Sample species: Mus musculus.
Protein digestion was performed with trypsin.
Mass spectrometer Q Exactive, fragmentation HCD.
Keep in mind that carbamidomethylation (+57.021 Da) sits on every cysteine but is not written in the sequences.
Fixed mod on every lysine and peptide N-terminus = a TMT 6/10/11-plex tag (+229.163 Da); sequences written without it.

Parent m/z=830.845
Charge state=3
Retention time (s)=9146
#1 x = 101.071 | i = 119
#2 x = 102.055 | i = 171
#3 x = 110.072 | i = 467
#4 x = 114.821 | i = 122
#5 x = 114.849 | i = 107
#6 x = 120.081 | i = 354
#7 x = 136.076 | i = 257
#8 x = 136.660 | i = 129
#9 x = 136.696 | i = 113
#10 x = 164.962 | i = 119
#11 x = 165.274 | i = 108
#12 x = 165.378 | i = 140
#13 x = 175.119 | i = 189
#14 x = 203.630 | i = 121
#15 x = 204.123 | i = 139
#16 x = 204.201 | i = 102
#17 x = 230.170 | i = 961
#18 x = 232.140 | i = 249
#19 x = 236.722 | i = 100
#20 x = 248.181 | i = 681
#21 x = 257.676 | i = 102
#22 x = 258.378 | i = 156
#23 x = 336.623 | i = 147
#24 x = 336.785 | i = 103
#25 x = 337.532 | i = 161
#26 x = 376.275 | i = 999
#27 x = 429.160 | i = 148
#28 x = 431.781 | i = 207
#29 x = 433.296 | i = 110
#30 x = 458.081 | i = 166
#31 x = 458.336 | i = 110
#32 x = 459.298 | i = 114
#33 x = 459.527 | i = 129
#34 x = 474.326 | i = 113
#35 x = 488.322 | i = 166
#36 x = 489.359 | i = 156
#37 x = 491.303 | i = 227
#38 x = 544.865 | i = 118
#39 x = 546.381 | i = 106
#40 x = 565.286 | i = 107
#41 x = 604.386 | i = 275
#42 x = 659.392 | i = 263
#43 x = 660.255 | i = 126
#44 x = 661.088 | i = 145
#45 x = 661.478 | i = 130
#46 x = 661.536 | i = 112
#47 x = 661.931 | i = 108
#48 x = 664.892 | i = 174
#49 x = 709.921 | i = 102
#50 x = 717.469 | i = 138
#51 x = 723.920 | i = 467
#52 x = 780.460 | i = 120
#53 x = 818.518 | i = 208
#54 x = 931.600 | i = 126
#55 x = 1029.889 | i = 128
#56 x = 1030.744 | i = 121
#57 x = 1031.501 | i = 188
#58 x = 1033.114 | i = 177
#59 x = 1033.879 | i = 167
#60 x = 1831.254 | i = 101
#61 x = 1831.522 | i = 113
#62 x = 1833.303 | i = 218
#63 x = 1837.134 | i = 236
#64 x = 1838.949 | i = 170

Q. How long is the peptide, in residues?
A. Peptide length = 15 residues.

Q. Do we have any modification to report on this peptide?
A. None.

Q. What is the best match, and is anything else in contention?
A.
1) KFQILNDEIITILDK, 99%

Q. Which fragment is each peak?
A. 101.071 Q immonium | 102.055 E immonium | 120.081 F immonium | 230.170 intact tag | 376.275 y1 | 431.781 b3^2+ | 488.322 b4^2+ | 491.303 y2 | 544.865 b5^2+ | 604.386 y3 | 659.392 b7^2+ | 717.469 y4 | 723.920 b8^2+ | 780.460 b9^2+ | 818.518 y5 | 931.600 y6

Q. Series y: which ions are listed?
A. y1, y2, y3, y4, y5 and y6.

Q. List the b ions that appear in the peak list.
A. b3, b4, b5, b7, b8 and b9.

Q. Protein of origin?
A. Cytoplasmic FMR1-interacting protein 1 (Cyfip1, Q7TMB8), residues 1210 to 1224.